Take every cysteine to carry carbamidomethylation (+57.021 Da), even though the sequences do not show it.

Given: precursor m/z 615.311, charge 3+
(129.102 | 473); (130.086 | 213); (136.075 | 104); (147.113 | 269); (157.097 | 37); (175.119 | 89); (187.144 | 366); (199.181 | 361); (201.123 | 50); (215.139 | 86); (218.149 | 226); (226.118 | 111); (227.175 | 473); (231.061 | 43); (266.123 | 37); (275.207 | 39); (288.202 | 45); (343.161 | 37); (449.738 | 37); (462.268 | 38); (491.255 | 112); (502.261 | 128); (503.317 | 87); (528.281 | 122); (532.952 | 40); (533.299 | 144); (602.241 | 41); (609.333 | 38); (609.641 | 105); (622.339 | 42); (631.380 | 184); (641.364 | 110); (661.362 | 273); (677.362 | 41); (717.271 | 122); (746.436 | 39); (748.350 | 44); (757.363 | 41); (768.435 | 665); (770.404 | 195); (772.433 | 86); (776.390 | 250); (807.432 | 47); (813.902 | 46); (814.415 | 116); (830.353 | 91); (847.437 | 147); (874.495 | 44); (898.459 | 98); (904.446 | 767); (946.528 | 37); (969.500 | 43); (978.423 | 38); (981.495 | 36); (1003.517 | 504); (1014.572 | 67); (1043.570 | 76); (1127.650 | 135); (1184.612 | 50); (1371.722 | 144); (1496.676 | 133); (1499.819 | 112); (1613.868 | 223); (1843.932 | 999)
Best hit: DDNKEDIFVHQTAIAK - very high
Mods: none; Chemical formula: C80H126N22O28; Calculated monoisotopic mass: 1842.9112 Da; Cleavages seen: 11 of 15; Source protein: CSD domain-containing protein (NEMVEDRAFT_v1g104083, A7S475); Position in protein: 27-42; Species: Nematostella vectensis; Neutral mass: 1842.911 Da; Residues the ladder does not order: F8-V9, T12-I14
Fragment assignments:
ion	m/z
y7	768.435
y1-H2O	129.102
y1	147.113
y2	218.149
y14	1613.868
y1-NH3	130.086
y6	631.380
y12	1371.722
y10	1127.650
b13-NH3	1496.676
b6	717.271
y13	1499.819
precursor-NH3^3	609.641
b7	830.353
y5	503.317
y9	1014.572
y2-NH3	201.123
y14^2	807.432
b14^2	813.902
b13-H2O^2	748.350
b2	231.061
b5	602.241
y12-H2O^2	677.362

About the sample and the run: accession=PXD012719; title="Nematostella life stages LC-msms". The sample was obtained from Nematostella vectensis. Digestion enzyme: trypsin. The spectra were recorded on Q Exactive. These are deconvoluted peaks, so an ion of higher charge, the precursor included, can appear at its 1+ m/z.